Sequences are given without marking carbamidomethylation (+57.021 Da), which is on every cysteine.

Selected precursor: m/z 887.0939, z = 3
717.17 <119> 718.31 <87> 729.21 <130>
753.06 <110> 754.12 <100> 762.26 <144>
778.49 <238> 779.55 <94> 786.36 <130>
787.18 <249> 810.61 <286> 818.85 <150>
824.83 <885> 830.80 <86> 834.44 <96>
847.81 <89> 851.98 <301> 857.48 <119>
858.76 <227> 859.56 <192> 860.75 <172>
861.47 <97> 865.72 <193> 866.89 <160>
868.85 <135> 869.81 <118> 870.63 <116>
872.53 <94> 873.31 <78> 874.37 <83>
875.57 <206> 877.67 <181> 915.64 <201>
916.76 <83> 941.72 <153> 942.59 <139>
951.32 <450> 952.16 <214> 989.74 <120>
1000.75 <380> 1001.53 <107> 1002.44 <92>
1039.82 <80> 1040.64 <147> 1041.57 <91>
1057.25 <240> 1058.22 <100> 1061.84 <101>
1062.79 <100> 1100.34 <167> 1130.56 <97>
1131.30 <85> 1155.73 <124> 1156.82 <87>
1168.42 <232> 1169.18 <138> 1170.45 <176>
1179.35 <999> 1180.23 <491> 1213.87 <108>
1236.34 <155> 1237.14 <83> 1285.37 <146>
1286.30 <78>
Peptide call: TSNPFLVAIHDSEADYVTTDNLSK with a sodium ion in place of a proton (+21.982 Da); the site is not settled
Probability: 90%
Fragment ions: b14^2 = 753.06 | y7 = 778.49 | y7 isotope = 779.55 | b15^2 = 810.61 | y22^3 = 824.83 | y16^2 = 915.64 | b17^2 = 941.72 | y17^2 = 951.32 | y18^2 = 1000.75 | y9 = 1040.64 | y9 isotope = 1041.57 | y19^2 = 1057.25 | b20^2 = 1100.34 | y20^2 = 1130.56 | y10 = 1155.73 | y10 isotope = 1156.82 | y21^2 = 1179.35 | b22^2 = 1213.87 | y22^2 = 1236.34

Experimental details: The specimen is from Mus musculus. Sample details: run type: fraction series; material: brain; extract: whole proteome, in-gel tryptic digest; fraction: 3. Cleavage enzyme: trypsin. The instrument was LTQ Orbitrap, and the fragmentation method was CID. Fragment tolerance: 0.5 m/z.